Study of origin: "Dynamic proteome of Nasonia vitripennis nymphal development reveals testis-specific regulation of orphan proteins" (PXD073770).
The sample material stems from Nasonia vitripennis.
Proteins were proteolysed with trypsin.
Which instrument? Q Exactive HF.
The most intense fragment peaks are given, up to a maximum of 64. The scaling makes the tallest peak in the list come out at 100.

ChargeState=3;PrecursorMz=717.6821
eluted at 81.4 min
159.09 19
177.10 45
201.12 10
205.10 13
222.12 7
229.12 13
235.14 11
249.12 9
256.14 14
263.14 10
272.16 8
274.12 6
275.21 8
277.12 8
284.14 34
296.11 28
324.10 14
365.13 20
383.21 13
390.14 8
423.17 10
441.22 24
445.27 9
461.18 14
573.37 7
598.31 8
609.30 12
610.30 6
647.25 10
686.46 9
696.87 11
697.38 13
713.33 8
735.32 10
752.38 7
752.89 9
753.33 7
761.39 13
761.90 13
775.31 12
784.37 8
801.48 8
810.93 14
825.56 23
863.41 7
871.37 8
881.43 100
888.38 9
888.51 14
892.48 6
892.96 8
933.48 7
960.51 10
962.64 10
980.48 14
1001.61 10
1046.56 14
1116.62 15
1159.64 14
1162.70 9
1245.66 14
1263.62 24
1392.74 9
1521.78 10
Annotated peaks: 598.31 y(4); 713.33 y(5) +D; 784.37 y(6) +A; 881.43 y(7) +P; 441.22 y(7)^2; 980.48 y(8) +V; 1263.62 y(10) +PW; 752.89 y(12)^2 +QL; 390.14 b(3) +C[Carbamidomethyl]TQ; 461.18 b(4) +A; 647.25 b(5) +W; 775.31 b(6) +Q; 888.38 b(7) +L; 863.41 y(7)-H2O; 871.37 b(7)-NH3; 383.21 PWV internal; 735.32 PADWQH internal; 159.09 imm W
Leading candidate: C[Carbamidomethyl]TQAWQLPWVPADWQHK
Reliability: firm
Modifications: carbamidomethylation on C1
Monoisotopic mass: 2150.0156 Da
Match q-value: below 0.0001
Stretches of unproven order: C1-Q3, P8-W9, W14-K17